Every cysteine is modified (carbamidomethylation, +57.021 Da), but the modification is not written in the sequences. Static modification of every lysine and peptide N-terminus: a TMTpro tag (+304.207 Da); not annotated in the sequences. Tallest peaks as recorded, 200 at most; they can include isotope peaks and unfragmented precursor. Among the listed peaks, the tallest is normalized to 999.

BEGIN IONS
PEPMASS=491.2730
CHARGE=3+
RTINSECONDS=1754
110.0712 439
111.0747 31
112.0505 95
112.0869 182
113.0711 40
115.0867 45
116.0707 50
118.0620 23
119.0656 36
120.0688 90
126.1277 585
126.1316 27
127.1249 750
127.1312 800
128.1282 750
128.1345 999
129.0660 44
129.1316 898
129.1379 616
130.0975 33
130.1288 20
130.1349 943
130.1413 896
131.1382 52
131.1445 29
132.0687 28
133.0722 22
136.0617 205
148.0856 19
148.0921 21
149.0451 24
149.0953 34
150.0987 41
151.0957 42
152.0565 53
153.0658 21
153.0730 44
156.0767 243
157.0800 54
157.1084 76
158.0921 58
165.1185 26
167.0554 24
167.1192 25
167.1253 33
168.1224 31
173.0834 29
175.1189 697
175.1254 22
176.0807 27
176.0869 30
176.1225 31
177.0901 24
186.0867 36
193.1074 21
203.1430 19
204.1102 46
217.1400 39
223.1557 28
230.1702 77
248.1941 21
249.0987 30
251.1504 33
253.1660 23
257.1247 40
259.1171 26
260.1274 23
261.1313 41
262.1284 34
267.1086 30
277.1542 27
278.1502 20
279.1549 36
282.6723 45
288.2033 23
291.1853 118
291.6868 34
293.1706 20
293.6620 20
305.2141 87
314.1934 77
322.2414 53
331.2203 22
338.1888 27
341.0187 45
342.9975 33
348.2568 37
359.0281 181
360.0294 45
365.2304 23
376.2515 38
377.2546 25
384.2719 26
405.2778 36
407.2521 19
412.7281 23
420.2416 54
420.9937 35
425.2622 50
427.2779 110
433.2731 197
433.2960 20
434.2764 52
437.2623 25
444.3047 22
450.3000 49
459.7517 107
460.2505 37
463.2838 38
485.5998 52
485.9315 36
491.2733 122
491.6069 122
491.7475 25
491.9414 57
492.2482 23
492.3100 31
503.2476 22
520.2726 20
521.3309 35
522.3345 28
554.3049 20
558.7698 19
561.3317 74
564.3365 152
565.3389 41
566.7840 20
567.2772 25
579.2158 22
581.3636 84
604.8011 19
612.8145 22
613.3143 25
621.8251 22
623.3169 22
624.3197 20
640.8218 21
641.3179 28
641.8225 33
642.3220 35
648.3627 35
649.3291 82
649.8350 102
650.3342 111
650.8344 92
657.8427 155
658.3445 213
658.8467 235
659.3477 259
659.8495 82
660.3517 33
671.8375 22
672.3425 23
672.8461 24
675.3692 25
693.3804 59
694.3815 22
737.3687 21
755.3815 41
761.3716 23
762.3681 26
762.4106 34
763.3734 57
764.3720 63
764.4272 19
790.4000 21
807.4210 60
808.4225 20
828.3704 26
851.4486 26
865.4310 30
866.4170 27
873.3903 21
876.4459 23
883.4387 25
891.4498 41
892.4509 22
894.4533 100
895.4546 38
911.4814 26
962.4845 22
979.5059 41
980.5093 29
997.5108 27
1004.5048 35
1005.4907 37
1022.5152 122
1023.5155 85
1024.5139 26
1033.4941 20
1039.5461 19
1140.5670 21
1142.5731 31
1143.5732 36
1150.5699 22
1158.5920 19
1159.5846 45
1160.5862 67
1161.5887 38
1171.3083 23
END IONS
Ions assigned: 175.1189 is y(1), 331.2203 is y(2), 444.3047 is y(3), 581.3636 is y(4), 291.1853 is y(4)++, 412.7281 is y(6)++, 911.4814 is y(7), 1039.5461 is y(8), 520.2726 is y(8)++, 433.2731 is b(1), 561.3317 is b(2), 648.3627 is b(3), 762.4106 is b(4), 891.4498 is b(5), 157.1084 is y(1)-H2O, 158.0921 is y(1)-NH3, 314.1934 is y(2)-NH3, 427.2779 is y(3)-NH3, 564.3365 is y(4)-NH3, 282.6723 is y(4)-NH3++, 693.3804 is y(5)-NH3, 807.4210 is y(6)-NH3, 894.4533 is y(7)-NH3, 1022.5152 is y(8)-NH3, 405.2778 is a(1), 485.5998 is precursor-NH3+++, 491.2733 is precursor+++, 407.2521 is internal-HLR, 110.0712 is imm H, 112.0869 is imm R-NH3, 305.2141 is intact tag, 126.1277 is tag reporter, 126.1316 is tag reporter, 127.1249 is tag reporter, 127.1312 is tag reporter, 128.1282 is tag reporter, 128.1345 is tag reporter, 129.1316 is tag reporter, 129.1379 is tag reporter, 130.1288 is tag reporter, 130.1349 is tag reporter, 130.1413 is tag reporter, 131.1382 is tag reporter, 131.1445 is tag reporter, 111.0747 is imm H isotope, 291.6868 is y(4)++ isotope, 434.2764 is b(1) isotope, 485.9315 is precursor-NH3+++ isotope, 491.6069 is precursor+++ isotope, 491.9414 is precursor+++ 2nd isotope, 565.3389 is y(4)-NH3 isotope, 694.3815 is y(5)-NH3 isotope, 808.4225 is y(6)-NH3 isotope, 892.4509 is b(5) isotope, 895.4546 is y(7)-NH3 isotope, 1023.5155 is y(8)-NH3 isotope, 1024.5139 is y(8)-NH3 2nd isotope
Possible peptides: {"QQSNEHLRR": 0.99}
Monoisotopic mass: 1470.7976 Da; Precursor mass error: -0.3 ppm; Share of listed intensity explained: 64%; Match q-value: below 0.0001; Source protein: Alpha-actinin-4 (ACTN4, O43707); Position in protein: 644-652; Taxon: Homo sapiens; Measured neutral mass: 1470.797 Da; Order taken from the database: none

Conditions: The material is from Homo sapiens. Enzyme used for proteolysis: trypsin. Data were collected with HCD fragmentation on Orbitrap Exploris 480.